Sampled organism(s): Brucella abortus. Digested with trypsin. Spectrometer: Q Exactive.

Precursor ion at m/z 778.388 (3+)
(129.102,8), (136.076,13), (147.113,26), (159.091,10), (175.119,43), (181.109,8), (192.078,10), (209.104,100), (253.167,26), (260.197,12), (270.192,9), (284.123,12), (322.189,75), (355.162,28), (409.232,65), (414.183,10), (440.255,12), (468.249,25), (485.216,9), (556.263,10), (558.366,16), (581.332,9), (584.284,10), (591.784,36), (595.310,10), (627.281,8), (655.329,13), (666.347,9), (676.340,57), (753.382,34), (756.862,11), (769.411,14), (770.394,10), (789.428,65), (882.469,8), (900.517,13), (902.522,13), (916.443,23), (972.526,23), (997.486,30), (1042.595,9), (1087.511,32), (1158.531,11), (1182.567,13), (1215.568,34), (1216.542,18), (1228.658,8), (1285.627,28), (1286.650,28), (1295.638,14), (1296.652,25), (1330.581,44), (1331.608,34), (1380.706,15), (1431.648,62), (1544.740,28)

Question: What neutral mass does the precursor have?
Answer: Multiplying (m/z − 1.00728) by 3 gives a neutral mass of 2332.142 Da.

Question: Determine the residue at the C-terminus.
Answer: Arginine, symbol R.

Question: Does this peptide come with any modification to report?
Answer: Yes. Modification entry: deamidation on N11.

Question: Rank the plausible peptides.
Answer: AHLPADAIITN(+0.98)GAGNYSAWPHR (prob. 95%)

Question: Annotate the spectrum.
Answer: 175.119 (y1+), 409.232 (y3+), 595.310 (y4+), 666.347 (y5+), 753.382 (y6+), 916.443 (y7+), 1087.511 (y9+), 1215.568 (y11+), 1431.648 (y13+), 1544.740 (y14+), 209.104 (b2+), 322.189 (b3+), 676.340 (b7+), 789.428 (b8+), 997.486 (y19-H2O++), 1286.650 (b14-NH3+), 181.109 (a2+), 284.123 (int. PAD), 355.162 (int. PADA), 468.249 (int. PADAI), 581.332 (int. PADAII), 136.076 (immonium Y), 159.091 (immonium W)

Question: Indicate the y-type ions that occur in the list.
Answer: y1, y3, y4, y5, y6, y7, y9, y11, y13 and y14.

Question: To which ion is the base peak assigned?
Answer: m/z 209.104: b2+, the first 2 residues (AH), charge 1+.

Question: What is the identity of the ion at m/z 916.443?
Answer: The peak at m/z 916.443 comes from y7+, that is, the last 7 residues (YSAWPHR), charge 1+.